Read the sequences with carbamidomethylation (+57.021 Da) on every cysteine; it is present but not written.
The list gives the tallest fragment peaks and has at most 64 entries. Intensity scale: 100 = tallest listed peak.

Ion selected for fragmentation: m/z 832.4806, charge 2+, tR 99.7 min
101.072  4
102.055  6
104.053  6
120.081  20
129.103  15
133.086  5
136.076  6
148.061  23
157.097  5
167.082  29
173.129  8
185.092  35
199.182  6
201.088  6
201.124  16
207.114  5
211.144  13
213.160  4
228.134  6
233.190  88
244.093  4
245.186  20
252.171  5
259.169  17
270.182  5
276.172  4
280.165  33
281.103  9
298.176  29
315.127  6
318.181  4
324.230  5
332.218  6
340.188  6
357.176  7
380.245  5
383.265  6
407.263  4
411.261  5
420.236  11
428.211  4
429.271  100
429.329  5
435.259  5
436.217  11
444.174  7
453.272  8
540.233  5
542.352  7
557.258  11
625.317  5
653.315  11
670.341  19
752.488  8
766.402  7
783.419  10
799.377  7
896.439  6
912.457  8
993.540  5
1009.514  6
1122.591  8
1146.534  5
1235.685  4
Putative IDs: {"LNEAELIEPLIPSIL": "firm"}
Mods: none
Chemical formula: C77H130N16O24
Calculated monoisotopic mass: 1662.9444 Da
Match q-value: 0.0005
Taxon: Marchantia polymorpha
Measured neutral mass: 1662.947 Da
Peptide ends: one end was not made by the enzyme
Order not fixed by the main ion series: L1-N2
Matched peaks:
- immonium E, 102.055
- b2, 228.134
- y2, 245.186
- internal IPS-H2O, 280.165
- internal IPS, 298.176
- internal NEA, 315.127
- internal PLI, 324.230
- y3, 332.218
- internal IEP, 340.188
- b3, 357.176
- y4-H2O, 411.261
- b4, 428.211
- y4, 429.271
- internal NEAE, 444.174
- internal LIEP, 453.272
- b5-NH3, 540.233
- y5, 542.352
- b5, 557.258
- b6-NH3, 653.315
- b6, 670.341
- y7, 752.488
- b7-NH3, 766.402
- b7, 783.419
- b8, 912.457
- b9, 1009.514
- b10, 1122.591
- b11, 1235.685

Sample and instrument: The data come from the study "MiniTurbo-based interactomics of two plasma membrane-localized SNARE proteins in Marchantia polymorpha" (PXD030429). Organism(s): Marchantia polymorpha. Digestion enzyme: trypsin. Instrument and fragmentation method: Q Exactive, HCD.